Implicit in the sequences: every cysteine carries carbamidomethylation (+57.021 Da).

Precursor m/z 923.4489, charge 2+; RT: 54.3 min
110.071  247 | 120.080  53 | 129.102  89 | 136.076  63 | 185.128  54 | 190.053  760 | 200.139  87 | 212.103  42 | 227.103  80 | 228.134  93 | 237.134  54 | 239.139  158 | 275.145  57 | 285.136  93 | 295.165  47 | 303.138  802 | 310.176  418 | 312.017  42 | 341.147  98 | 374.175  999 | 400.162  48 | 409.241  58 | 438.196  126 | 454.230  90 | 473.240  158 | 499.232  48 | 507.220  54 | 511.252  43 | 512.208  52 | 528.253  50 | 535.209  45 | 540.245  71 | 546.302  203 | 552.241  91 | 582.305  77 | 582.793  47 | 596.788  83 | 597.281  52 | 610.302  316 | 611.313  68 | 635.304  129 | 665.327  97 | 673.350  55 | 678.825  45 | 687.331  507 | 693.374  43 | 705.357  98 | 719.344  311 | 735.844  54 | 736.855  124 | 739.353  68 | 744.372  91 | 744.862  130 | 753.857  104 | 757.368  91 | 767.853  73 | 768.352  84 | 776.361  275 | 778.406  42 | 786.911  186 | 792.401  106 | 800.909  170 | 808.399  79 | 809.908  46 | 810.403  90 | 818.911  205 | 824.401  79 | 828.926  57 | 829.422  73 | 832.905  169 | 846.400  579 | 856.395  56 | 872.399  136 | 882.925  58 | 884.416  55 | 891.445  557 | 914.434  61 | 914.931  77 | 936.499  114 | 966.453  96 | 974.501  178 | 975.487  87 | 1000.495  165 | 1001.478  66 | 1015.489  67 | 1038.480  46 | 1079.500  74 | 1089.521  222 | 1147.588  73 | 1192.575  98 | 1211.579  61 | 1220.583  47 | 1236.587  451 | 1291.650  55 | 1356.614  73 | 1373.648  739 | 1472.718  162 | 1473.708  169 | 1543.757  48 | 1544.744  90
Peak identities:
mz,ion
295.17,y2 +LY
635.30,y5 +PEN
846.40,y8 +PGG
974.50,y9 +K
1089.52,y10 +D
1236.59,y11 +F
1373.65,y12 +H
687.33,y12^2
1472.72,y13 +V
736.86,y13^2
1543.76,y14 +A
828.93,y15^2 +L
190.05,b1 +[Acetyl]-M[Oxidation]
303.14,b2 +L
374.18,b3 +A
473.24,b4 +V
610.30,b5 +H
757.37,b6 +F
872.40,b7 +D
1000.50,b8 +K
1211.58,b11 +PGG
719.34,b13^2 +PE
776.36,b14^2 +N
832.91,b15^2 +L
1356.61,y12-NH3
239.14,b2-CH4SO
310.18,b3-CH4SO
409.24,b4-CH4SO
546.30,b5-CH4SO
693.37,b6-CH4SO
739.35,b6-H2O
808.40,b7-CH4SO
936.50,b8-CH4SO
1147.59,b11-CH4SO
767.85,b14-NH3^2
824.40,b15-NH3^2
275.15,a2
582.31,a5
891.45,prec-CH4SO^2
914.43,prec-H2O^2
914.93,prec-NH3^2
185.13,LA internal
200.14,NL-CO internal
212.10,PGG internal
227.10,PE internal
228.13,NL internal
237.13,VH internal
285.14,HF internal
341.15,PEN internal
400.16,HFD internal
438.20,PGGPE internal
454.23,PENL internal
499.23,VHFD internal
528.25,HFDK internal
552.24,PGGPEN internal
110.07,Imm-H
120.08,Imm-F
136.08,Imm-Y
768.35,b14-NH3^2+i
829.42,y15^2+i
Peptide candidates:
1. [Acetyl]-M[Oxidation]LAVHFDKPGGPENLY (prob. 0.99)
Formula: C84H124N20O25S | Share of listed intensity explained: 78% | Bond coverage: 12 of 15 | Species: Homo sapiens | Neutral mass: 1844.883 Da

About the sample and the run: The biological source of the sample is Homo sapiens. Fragmentation used: HCD.